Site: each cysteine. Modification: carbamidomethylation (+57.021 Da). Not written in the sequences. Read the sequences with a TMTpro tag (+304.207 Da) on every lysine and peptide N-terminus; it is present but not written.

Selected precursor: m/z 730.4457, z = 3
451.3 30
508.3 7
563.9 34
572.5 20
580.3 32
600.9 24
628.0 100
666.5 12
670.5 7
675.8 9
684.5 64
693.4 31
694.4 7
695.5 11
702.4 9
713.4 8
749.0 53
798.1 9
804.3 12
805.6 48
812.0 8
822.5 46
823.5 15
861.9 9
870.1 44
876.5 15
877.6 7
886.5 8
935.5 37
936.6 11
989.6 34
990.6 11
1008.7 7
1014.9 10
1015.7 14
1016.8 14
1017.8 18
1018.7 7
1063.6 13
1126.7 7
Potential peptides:
1. IFTPLLHQIELEK	high
Molecular formula: C91[13C]14H171N19[15N]4O26; Theoretical neutral mass: 2188.3117 Da; Explained intensity: 78%; Backbone bonds with an ion: 10 of 12; Protein match: Glucose-6-phosphate 1-dehydrogenase (G6PD, P11413); Species: Homo sapiens; Measured neutral mass: 2188.315 Da
Peak assignments:
  451.3 y1
  563.9 b7++
  580.3 y2
  600.9 y7++
  628.0 b8++
  666.5 b3
  684.5 b9++
  693.4 y3
  694.4 y3 isotope
  749.0 b10++
  805.6 b11++
  822.5 y4
  823.5 y4 isotope
  870.1 b12++
  876.5 b5
  886.5 y12++
  935.5 y5
  936.6 y5 isotope
  989.6 b6
  990.6 b6 isotope
  1063.6 y6
  1126.7 b7

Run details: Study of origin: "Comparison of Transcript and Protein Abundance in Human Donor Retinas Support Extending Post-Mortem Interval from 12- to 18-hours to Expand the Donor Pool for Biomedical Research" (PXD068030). Species: Homo sapiens. Sample details: material: retina (macular punch inferior to fovea); mixed in multiplex: post-mortem interval 12 h and 18 h, 7 donors; fraction: high pH fraction 35% acetonitrile. Digestion enzyme: trypsin. MS/MS on Orbitrap Eclipse, fragmentation by CID. Fragment m/z values are accurate only to about 0.5.